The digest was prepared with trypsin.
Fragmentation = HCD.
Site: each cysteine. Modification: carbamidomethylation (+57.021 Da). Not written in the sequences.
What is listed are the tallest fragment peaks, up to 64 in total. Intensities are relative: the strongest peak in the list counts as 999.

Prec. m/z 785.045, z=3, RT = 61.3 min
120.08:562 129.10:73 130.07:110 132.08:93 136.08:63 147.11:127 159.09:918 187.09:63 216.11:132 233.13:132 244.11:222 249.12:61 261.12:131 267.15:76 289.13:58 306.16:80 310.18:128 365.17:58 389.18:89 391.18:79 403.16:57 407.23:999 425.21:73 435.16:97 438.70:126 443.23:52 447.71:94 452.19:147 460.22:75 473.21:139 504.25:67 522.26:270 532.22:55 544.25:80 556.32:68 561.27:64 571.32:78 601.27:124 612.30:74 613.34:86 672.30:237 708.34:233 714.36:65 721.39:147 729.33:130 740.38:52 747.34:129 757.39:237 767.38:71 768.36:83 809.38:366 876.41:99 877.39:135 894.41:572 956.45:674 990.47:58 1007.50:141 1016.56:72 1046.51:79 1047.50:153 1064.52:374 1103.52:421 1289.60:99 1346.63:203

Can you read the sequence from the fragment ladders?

For precursor m/z 785.045 and charge 3+: neutral mass 2352.113 Da.

y-ion ladder, read starting at the C-terminus, from H2O plus a proton (19.018):
y1 147.11: +128.09 = K
y2 310.18: +163.07 = Y
y3 407.23: +97.05 = P
y4 522.26: +115.03 = D
y5 708.34: +186.08 = W
y6 809.38: +101.04 = T
y7 956.45: +147.07 = F
y8 1103.52: +147.07 = F
y9 1289.60: +186.08 = W
y10 1346.63: +57.03 = G
From the last y ion to the intact peptide (MH+): 1006.49 = a gap (residues unknown)

For the b series, read from the N-terminus and start from a proton (1.007):
b? 452.19: +451.18 = a gap (residues unknown)
b? 747.34: +295.15 = a gap (residues unknown)
b? 894.41: +147.07 = F
b? 1007.50: +113.09 = L/I
b? 1064.52: +57.02 = G

That gives (451.18 Da)(295.15 Da)FLGWFFTWDPYK; these steps do not settle the rest. Mass does not tell L from I, so L stands for either.

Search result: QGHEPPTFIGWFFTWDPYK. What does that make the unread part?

451.18 Da is QGHE, whose residues add up to 451.182.
295.15 Da is PPT, whose residues add up to 295.153.
The whole peptide comes to 2352.100 Da, against 2352.113 measured.

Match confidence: secure
Ions assigned:
- 407.23: y3
- 159.09: imm. W
- 956.45: y7
- 894.41: b8
- 120.08: imm. F
- 1103.52: y8
- 1064.52: b10
- 809.38: y6
- 522.26: y4
- 708.34: y5
- 244.11: int(GW)
- 1346.63: y10
- 1047.50: b10-NH3
- 452.19: b4
- 1007.50: b9
- 877.39: b8-NH3
- 233.13: int(PY-CO)
- 216.11: int(GW-CO)
- 261.12: int(PY)
- 729.33: b7-H2O
- 747.34: b7
- 310.18: y2
- 147.11: y1
- 438.70: b8-H2O^2
- 876.41: b8-H2O
- 1289.60: y9
- 435.16: b4-NH3
- 447.71: b8^2
- 613.34: int(PPTFIG)
- 1046.51: b10-H2O
- 391.18: int(GWF)
- 129.10: y1-H2O
- 425.21: int(EPPT)
- 504.25: b9^2
- 136.08: imm. Y
- 249.12: int(TF)
- 365.17: b7-H2O^2
- 990.47: b9-NH3
- 403.16: int(TWD)
- 532.22: b5-NH3
- 443.23: int(PPTF)